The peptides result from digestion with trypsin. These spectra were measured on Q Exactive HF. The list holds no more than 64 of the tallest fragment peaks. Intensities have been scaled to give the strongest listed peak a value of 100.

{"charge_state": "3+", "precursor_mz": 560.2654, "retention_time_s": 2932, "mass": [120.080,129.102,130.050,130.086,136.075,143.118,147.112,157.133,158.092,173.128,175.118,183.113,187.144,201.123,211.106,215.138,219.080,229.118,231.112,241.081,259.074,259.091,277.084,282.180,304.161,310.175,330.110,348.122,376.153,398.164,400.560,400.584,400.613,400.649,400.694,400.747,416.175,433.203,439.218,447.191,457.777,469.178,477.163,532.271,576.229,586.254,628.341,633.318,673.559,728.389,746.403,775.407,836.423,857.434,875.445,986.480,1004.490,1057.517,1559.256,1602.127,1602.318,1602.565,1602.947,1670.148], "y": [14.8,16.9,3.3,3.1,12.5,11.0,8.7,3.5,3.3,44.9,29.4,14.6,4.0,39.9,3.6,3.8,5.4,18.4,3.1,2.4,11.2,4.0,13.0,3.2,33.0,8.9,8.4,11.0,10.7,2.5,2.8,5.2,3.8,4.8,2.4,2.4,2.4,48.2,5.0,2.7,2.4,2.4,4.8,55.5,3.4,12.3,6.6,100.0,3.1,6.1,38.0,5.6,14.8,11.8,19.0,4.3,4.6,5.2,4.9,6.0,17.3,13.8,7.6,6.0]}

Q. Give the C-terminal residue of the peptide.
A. It is arginine (R).

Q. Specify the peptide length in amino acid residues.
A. Length: 14 residues.

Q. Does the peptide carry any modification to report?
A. Modified: yes (oxidation on M5).

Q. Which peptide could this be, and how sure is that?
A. EVVEM[Oxidation]AEELTVEER (0.99)

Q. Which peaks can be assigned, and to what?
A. y(1)-NH3 158.092 | y(1) 175.118 | internal LT-CO 187.144 | a(2) 201.123 | b(2)-H2O 211.106 | internal LT 215.138 | internal M[Oxidation]A 219.080 | b(2) 229.118 | internal EE-H2O 241.081 | internal EM[Oxidation]-H2O 259.074 | internal EE 259.091 | internal EM[Oxidation] 277.084 | y(2) 304.161 | b(3)-H2O 310.175 | internal EM[Oxidation]A-H2O 330.110 | internal EM[Oxidation]A 348.122 | internal VEM[Oxidation] 376.153 | y(3)-NH3 416.175 | y(3) 433.203 | b(4)-H2O 439.218 | internal VEM[Oxidation]A 447.191 | internal EM[Oxidation]AE 477.163 | y(4) 532.271 | b(5)-H2O 586.254 | y(5) 633.318 | y(6)-H2O 728.389 | y(6) 746.403 | y(7)-H2O 857.434 | y(7) 875.445 | y(8)-H2O 986.480 | y(8) 1004.490 | y(9)-H2O 1057.517

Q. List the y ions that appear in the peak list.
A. y1, y2, y3, y4, y5, y6, y7 and y8.

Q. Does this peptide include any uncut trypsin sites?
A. Missed cleavages: none.

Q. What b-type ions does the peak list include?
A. b2.